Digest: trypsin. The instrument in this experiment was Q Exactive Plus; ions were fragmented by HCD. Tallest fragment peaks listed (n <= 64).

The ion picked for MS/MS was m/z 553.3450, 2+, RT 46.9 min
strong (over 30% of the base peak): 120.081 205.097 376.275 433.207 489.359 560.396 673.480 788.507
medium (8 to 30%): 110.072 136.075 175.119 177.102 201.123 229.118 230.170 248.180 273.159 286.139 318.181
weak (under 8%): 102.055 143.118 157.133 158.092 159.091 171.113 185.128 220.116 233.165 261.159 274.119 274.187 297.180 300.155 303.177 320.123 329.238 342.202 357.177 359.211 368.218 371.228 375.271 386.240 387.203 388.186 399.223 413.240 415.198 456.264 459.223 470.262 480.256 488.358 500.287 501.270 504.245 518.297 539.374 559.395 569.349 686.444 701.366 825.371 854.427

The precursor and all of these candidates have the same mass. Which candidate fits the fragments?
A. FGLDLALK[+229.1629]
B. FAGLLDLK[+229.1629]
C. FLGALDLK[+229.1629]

The answer is FGLDLALK[+229.1629], option A.

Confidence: 99%
Fragment ions: 376.275 = y1 | 489.359 = y2 | 560.396 = y3 | 673.480 = y4 | 788.507 = y5 | 205.097 = b2 | 318.181 = b3 | 433.207 = b4 | 386.240 = y5-NH3^2 | 415.198 = b4-H2O | 177.102 = a2 | 143.118 = internal GL-CO | 157.133 = internal LA-CO | 171.113 = internal GL | 185.128 = internal LA | 201.123 = internal LD-CO | 229.118 = internal LD | 286.139 = internal GLD | 300.155 = internal DLA | 342.202 = internal LDL | 399.223 = internal GLDL | 413.240 = internal LDLA | 120.081 = Imm-F | 230.170 = tag ion